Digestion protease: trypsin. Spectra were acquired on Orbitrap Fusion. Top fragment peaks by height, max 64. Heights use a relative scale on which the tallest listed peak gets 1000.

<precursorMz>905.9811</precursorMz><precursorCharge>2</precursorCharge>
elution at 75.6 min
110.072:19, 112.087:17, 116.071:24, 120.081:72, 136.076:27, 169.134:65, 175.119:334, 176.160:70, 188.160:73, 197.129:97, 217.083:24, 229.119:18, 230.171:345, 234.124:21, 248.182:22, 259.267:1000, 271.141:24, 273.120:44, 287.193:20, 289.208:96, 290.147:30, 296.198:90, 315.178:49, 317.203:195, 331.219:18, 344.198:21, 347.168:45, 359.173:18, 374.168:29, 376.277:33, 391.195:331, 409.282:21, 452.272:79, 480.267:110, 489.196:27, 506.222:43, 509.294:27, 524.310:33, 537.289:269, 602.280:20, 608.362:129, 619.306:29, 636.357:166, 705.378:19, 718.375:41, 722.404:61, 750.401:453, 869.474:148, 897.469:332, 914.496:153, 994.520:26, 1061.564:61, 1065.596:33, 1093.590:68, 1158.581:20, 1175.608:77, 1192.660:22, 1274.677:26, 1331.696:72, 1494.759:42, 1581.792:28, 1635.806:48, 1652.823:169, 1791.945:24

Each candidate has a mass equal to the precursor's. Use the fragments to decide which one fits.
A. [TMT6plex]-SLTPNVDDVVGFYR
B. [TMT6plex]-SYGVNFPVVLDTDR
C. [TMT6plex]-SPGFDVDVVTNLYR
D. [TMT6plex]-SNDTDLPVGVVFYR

B
In terms of matched b and y ions, the counts are 3 for A, 21 for B, 3 for C and 3 for D.

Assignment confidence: 0.99
Peak labels:
m/z 750.401: b5
m/z 230.171: intact tag
m/z 175.119: y1
m/z 897.469: b6
m/z 391.195: y3
m/z 537.289: b3
m/z 317.203: b1
m/z 636.357: b4
m/z 914.496: y8
m/z 869.474: a6
m/z 608.362: a4
m/z 480.267: b2
m/z 197.129: int. PV
m/z 289.208: a1
m/z 296.198: int. PVV
m/z 452.272: a2
m/z 1175.608: y10
m/z 120.081: F immonium
m/z 1331.696: y12
m/z 1093.590: b8
m/z 169.134: int. PV-CO
m/z 722.404: a5
m/z 1061.564: y9
m/z 273.120: y2-NH3
m/z 506.222: y4
m/z 1494.759: y13
m/z 718.375: y6
m/z 1065.596: a8
m/z 524.310: int. PVVLD
m/z 290.147: y2
m/z 374.168: y3-NH3
m/z 619.306: y5
m/z 136.076: Y immonium
m/z 509.294: a3
m/z 489.196: y4-NH3
m/z 1274.677: y11
m/z 994.520: b7
m/z 271.141: int. GVN
m/z 217.083: int. DT
m/z 1192.660: b9
m/z 344.198: int. FPV
m/z 409.282: int. PVVL
m/z 1158.581: y10-NH3
m/z 602.280: y5-NH3
m/z 229.119: int. LD
m/z 359.173: int. NFP
m/z 112.087: R-NH3 immonium